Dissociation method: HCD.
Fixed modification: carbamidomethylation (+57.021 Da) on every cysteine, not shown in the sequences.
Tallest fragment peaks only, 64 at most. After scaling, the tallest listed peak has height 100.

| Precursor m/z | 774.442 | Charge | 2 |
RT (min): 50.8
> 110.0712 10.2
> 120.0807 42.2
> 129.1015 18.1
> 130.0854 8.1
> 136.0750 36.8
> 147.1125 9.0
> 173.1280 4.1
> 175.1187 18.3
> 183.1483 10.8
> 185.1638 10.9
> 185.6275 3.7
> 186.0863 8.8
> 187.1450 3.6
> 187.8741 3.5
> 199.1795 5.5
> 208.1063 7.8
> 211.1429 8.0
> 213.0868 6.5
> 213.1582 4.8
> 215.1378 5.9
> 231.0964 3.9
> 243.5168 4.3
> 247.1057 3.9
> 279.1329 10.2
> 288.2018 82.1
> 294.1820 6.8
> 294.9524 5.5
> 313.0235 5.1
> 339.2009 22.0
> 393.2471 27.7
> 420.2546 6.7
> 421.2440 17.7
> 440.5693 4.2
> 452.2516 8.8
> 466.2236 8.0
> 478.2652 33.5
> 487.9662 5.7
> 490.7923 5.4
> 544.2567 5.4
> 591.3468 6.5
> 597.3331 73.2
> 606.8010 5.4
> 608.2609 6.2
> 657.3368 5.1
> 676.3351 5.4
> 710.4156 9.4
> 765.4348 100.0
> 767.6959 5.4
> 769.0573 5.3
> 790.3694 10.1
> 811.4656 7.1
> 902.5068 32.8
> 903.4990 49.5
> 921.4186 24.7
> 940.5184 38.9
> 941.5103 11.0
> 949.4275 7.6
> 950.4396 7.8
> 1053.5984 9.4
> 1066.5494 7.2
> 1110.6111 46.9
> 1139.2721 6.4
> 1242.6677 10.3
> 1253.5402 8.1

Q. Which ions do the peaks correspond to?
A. y1 +R (175.12) | y2 +L (288.20) | y5 +PPD (597.33) | y6 +L (710.42) | y7 +T (811.47) | y9 +IE (1053.60) | y10 +G (1110.61) | b3 +QPL (339.20) | b2-H2O (208.11) | b4-H2O (420.25) | b4-NH3 (421.24) | b5-NH3 (478.27) | b6-NH3 (591.35) | b12-H2O (1242.67) | parent-H2O^2 (765.43) | internal PL-CO (183.15) | internal LV-CO (185.16) | internal TL-CO (187.15) | internal PL (211.14) | internal PD (213.09) | internal LV (213.16) | internal TL (215.14) | internal ET (231.10)

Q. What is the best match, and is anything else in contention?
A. QPLVGIETLPPDLR (prob. 0.99)

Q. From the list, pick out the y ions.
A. y1, y2, y5, y6, y7, y9 and y10.